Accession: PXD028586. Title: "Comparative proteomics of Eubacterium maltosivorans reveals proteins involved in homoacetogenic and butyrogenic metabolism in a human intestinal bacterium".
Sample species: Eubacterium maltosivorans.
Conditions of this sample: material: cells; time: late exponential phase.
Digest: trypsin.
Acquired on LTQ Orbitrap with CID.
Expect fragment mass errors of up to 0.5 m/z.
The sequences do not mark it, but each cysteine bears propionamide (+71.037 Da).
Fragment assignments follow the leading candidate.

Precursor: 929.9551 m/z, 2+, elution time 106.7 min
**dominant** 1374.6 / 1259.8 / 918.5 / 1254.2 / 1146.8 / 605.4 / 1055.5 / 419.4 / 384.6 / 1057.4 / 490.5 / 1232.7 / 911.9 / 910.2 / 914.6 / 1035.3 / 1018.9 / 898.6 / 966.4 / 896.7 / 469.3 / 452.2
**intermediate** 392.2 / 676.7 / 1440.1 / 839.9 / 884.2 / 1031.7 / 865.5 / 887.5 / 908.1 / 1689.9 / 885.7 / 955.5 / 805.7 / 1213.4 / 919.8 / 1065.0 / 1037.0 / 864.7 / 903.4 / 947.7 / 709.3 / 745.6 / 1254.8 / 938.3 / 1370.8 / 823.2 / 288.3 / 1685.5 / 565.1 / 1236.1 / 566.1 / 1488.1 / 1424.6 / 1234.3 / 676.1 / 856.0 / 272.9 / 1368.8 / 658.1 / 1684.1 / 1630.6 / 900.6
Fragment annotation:
| m/z | ion |
|---|---|
| 288.3 | y2 |
| 419.4 | y3 |
| 490.5 | y4 |
| 605.4 | y5 |
| 1031.7 | y9 |
| 1146.8 | y10 |
| 1259.8 | y11 |
| 1374.6 | y12 |
| 1055.5 | b9 |
| 1254.8 | b11 |
| 565.1 | y10-H2O^2+ |
Hits:
- NEQIDLDVQQADAMLR | 0.98
Elemental formula: C76H127N23O29S; Precursor error: +3.5 ppm; Source protein: V-type ATP synthase subunit I (CPZ25_003355, A0A4P9C726); Residues: 45-60; Taxon: Eubacterium maltosivorans; Precursor neutral mass: 1857.896 Da; Order not fixed by the main ion series: N1-I4, V8-Q9, Q10-A11, L15-R16